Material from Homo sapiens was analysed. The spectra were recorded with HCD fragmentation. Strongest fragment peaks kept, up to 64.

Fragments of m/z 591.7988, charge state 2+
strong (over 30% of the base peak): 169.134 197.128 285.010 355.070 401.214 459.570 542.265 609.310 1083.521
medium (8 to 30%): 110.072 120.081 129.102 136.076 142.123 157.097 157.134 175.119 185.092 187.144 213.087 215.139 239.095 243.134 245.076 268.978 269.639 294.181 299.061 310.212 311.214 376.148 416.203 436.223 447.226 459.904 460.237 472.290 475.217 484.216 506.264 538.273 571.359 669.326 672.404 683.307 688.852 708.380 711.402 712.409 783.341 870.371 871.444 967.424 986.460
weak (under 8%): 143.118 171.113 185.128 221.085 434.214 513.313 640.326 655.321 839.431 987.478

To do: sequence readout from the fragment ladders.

A precursor at m/z 591.7988 with charge 2+ means a neutral mass of 1181.583 Da.

With water plus a proton (19.018) as the starting point, the y ladder from the C-terminus reads:
y1 175.119: +156.101 = R
y3 401.214: +226.095 = a gap, perhaps E + P
y4 538.273: +137.059 = H
y5 609.310: +71.037 = A
y6 708.380: +99.070 = V
y7 871.444: +163.064 = Y
y8 986.460: +115.016 = D
y9 1083.521: +97.061 = P
Last y -> MH+ (whole peptide): 99.07 = V

b ions in order from the N-terminus, measured from a proton (1.007):
b2 197.128: +196.121 = a gap, perhaps P + V
b4 475.217: +278.089 = a gap, perhaps D + Y, or F + M, or M + M(+15.99)

Sequence with mass gaps: VPDYVAH(226.095 Da)R.

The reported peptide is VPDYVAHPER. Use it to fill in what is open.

226.095 Da is PE, whose residues add up to 226.095.
Whole peptide: calculated 1181.583 Da, measured 1181.583.

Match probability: 99%
Peak labels: 175.119 [y1 +R], 401.214 [y3 +PE], 538.273 [y4 +H], 609.310 [y5 +A], 708.380 [y6 +V], 871.444 [y7 +Y], 436.223 [y7++], 986.460 [y8 +D], 1083.521 [y9 +P], 542.265 [y9++], 197.128 [b2 +VP], 475.217 [b4 +DY], 169.134 [a2], 447.226 [a4], 143.118 [int VA-CO], 171.113 [int VA], 185.092 [int PD-CO], 213.087 [int PD], 376.148 [int PDY], 110.072 [imm H], 136.076 [imm Y]